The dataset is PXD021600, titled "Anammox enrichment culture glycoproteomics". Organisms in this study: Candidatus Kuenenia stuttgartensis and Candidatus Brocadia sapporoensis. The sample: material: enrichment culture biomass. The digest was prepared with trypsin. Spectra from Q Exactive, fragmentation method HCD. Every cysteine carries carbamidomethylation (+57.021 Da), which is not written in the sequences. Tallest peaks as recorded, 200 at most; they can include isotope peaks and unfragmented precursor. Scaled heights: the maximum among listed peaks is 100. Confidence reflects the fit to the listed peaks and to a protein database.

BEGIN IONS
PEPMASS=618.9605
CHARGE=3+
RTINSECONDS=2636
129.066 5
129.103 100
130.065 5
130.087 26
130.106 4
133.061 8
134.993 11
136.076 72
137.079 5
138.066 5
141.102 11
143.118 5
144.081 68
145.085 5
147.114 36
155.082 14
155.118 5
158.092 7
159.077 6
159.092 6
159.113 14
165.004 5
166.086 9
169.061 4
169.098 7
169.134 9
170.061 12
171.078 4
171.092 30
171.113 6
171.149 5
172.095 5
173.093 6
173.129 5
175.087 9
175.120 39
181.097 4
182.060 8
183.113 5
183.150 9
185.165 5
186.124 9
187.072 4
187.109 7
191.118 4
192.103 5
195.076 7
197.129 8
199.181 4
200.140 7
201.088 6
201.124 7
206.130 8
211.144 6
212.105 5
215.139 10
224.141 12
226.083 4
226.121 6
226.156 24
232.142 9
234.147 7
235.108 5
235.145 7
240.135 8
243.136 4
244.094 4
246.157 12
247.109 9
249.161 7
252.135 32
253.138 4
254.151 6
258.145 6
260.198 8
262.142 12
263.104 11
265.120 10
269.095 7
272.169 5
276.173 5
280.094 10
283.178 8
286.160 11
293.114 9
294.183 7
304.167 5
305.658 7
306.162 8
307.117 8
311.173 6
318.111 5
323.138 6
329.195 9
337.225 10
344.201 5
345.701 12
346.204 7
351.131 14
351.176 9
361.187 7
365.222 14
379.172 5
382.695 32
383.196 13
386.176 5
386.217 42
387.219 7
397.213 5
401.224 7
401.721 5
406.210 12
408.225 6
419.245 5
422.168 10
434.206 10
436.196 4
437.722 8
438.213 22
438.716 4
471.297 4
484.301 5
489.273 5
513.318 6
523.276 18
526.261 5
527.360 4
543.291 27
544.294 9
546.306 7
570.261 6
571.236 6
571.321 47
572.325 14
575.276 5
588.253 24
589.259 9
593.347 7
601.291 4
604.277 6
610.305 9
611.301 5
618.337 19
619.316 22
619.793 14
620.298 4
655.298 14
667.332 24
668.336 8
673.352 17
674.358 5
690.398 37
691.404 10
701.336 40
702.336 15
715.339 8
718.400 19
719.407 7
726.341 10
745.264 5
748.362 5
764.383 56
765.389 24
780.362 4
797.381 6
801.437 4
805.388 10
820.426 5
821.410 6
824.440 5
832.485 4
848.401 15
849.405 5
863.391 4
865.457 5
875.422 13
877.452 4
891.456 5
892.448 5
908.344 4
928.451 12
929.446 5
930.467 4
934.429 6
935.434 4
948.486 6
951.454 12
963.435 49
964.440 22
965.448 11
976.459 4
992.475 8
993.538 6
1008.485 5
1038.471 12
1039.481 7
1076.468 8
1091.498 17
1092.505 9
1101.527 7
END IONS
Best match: NRDW(+15.99)LFDQPGSHGPGR (prob. 70%)
Explained peaks:
764.383 y8
963.435 b7
386.217 y4
701.336 b5
175.120 y1
382.695 y8++
667.332 y7
765.389 y8 isotope
588.253 b4
438.213 y9-NH3++
964.440 b7 isotope
523.276 y5
1091.498 b8
848.401 b6
702.336 b5 isotope
383.196 y8++ isotope
875.422 y9-NH3
262.142 y5++
965.448 b7 2nd isotope
726.341 y13-H2O++
589.259 b4 isotope
1092.505 b8 isotope
232.142 y2
610.305 y6
329.195 y3
351.176 b5++
668.336 y7 isotope
437.722 y9-H2O++
387.219 y4 isotope
158.092 y1-NH3
305.658 y6++
571.236 b4-NH3
159.092 imm(W)
849.405 b6 isotope
386.176 b3
212.105 internal GPG
379.172 internal PGSH
892.448 y9
436.196 internal PGSHG
438.716 y9-NH3++ isotope